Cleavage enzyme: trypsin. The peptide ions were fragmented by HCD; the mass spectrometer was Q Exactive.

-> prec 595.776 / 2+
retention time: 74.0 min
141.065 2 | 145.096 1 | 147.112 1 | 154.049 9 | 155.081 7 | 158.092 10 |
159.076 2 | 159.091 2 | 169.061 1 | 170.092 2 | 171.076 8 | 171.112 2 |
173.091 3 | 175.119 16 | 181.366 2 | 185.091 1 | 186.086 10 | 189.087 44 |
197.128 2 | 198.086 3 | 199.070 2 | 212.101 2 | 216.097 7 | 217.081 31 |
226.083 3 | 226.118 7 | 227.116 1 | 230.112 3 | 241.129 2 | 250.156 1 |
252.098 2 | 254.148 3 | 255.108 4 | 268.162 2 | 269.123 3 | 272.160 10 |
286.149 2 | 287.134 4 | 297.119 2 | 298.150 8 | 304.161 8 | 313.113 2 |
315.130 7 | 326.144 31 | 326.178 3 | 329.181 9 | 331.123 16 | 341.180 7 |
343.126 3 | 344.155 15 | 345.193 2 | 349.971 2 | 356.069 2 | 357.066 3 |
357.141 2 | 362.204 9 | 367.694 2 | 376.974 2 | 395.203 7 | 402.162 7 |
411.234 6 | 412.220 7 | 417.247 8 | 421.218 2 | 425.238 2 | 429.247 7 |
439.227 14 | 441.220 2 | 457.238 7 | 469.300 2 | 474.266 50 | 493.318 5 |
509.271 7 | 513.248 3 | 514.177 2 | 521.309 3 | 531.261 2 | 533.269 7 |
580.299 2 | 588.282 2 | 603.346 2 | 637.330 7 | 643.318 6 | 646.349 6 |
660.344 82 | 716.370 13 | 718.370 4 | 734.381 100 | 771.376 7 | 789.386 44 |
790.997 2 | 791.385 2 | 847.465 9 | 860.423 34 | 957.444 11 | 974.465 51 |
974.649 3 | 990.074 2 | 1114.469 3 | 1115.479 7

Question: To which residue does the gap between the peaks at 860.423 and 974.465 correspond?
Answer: A residue mass of 114.043, that of asparagine (N), matches the observed gap of 114.042.

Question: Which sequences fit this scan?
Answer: SENAEWGLER
P(correct): 0.99

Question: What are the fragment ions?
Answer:
175.119,y1
304.161,y2
417.247,y3
474.266,y4
660.344,y5
789.386,y6
860.423,y7
974.465,y8
217.081,b2
331.123,b3
402.162,b4
158.092,y1-NH3
286.149,y2-H2O
287.134,y2-NH3
457.238,y4-NH3
643.318,y5-NH3
771.376,y6-H2O
957.444,y8-NH3
199.070,b2-H2O
313.113,b3-H2O
514.177,b5-NH3
189.087,a2
171.112,int(GL)
186.086,int(NA)
297.119,int(ENA-H2O)
315.130,int(ENA)
159.091,imm. W

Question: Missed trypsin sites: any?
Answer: Zero missed sites.